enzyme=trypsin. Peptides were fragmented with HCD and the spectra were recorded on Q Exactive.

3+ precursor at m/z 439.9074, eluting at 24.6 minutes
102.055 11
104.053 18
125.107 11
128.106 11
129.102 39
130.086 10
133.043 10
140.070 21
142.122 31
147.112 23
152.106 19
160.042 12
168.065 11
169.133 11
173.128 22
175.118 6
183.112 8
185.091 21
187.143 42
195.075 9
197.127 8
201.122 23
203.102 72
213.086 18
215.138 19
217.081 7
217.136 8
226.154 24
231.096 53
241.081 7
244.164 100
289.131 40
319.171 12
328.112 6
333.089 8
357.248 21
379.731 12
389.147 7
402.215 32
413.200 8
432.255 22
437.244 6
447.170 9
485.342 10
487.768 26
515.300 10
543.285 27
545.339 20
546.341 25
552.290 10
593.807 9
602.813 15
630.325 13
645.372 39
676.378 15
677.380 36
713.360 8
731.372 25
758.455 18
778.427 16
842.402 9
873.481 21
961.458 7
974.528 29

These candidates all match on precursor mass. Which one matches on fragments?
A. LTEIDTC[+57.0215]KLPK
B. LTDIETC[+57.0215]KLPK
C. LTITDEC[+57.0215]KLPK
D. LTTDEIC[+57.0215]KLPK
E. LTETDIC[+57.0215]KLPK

E (LTETDIC[+57.0215]KLPK). Per candidate, the matched b and y ions number 11 for A, 9 for B, 9 for C, 11 for D and 15 for E.

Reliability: 99%
Marked peaks: 147.112: y1; 244.164: y2; 357.248: y3; 485.342: y4; 645.372: y5; 758.455: y6; 379.731: y6^2+; 873.481: y7; 437.244: y7^2+; 974.528: y8; 487.768: y8^2+; 552.290: y9^2+; 602.813: y10^2+; 215.138: b2; 961.458: b8; 129.102: y1-18; 130.086: y1-17; 226.154: y2-18; 543.285: y9-18^2+; 593.807: y10-18^2+; 197.127: b2-18; 187.143: a2; 389.147: int(DIC[+57.0215]); 402.215: int(IC[+57.0215]K); 447.170: int(TETD); 515.300: int(IC[+57.0215]KL); 102.055: immonium E; 133.043: immonium C(cam)